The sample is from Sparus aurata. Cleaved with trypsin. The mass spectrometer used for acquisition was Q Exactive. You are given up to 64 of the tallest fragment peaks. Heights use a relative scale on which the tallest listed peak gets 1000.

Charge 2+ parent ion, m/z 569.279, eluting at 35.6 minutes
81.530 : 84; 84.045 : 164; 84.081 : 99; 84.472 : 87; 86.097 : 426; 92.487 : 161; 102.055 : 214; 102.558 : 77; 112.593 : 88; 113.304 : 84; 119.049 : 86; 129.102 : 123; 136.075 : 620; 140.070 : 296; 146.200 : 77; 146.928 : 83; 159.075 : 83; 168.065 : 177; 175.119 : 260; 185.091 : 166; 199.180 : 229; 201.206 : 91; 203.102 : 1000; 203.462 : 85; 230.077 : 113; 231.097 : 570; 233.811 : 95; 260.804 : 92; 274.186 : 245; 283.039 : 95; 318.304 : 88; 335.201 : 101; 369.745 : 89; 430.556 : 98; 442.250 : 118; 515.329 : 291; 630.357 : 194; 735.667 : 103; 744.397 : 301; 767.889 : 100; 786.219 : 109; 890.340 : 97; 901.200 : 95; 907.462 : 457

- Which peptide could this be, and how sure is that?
  TEYNDQLVR
Posterior probability: 0.99
Close rivals: none close

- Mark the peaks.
  84.045 → E-H2O immonium
86.097 → L/I immonium
102.055 → E immonium
136.075 → Y immonium
175.119 → y1
203.102 → a2
230.077 → internal-ND
231.097 → b2
274.186 → y2
515.329 → y4
630.357 → y5
744.397 → y6
907.462 → y7

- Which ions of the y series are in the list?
  y1, y2, y4, y5, y6 and y7.

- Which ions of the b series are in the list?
  b2.

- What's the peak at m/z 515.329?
  At m/z 515.329 the ion is y4, which denotes the last 4 residues (QLVR), charge 1+.

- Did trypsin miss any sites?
  Zero missed sites.